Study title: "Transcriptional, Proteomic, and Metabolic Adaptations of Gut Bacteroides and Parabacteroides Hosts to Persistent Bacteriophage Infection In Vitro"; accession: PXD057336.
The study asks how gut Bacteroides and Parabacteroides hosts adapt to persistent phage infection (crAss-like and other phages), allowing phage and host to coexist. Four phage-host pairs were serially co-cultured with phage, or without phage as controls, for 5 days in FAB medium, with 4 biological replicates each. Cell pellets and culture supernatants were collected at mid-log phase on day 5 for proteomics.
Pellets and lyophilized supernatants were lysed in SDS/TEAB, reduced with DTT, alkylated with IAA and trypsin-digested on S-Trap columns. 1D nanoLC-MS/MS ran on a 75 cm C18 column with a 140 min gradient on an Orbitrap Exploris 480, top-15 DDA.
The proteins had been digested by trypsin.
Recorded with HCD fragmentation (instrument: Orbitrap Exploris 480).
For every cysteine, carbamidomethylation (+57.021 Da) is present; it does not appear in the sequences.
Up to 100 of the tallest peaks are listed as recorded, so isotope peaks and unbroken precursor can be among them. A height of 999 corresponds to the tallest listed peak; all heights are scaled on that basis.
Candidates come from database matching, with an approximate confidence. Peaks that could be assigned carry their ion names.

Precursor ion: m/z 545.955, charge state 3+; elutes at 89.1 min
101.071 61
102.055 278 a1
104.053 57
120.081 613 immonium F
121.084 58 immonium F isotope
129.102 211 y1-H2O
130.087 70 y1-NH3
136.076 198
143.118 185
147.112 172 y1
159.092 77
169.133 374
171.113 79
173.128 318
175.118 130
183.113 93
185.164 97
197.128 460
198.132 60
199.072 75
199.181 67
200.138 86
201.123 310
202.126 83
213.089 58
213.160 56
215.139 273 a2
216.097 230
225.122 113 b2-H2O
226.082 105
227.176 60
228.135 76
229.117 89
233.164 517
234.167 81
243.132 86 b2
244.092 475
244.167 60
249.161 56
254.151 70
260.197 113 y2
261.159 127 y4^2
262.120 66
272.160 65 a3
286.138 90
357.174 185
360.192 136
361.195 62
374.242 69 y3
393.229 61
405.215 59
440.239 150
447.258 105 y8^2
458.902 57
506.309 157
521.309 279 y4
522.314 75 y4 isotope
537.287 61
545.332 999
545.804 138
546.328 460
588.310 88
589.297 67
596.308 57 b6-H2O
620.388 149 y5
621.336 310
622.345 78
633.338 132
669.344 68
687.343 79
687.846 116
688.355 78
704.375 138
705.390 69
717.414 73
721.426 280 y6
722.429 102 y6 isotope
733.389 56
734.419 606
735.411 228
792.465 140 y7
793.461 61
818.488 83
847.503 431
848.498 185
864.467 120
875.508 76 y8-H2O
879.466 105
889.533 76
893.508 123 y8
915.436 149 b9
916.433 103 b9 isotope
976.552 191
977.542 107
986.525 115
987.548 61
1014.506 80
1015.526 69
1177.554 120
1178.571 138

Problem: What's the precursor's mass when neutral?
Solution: 1634.843 Da, where the mass equals 3 times (m/z − 1.00728).

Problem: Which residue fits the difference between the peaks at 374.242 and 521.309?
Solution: A residue mass of 147.068, that of phenylalanine (F), matches the observed gap of 147.067.

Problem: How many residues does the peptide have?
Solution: It has 15 residues.

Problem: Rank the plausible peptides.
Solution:
1) ELGLNSETATVFNLK, probability 0.99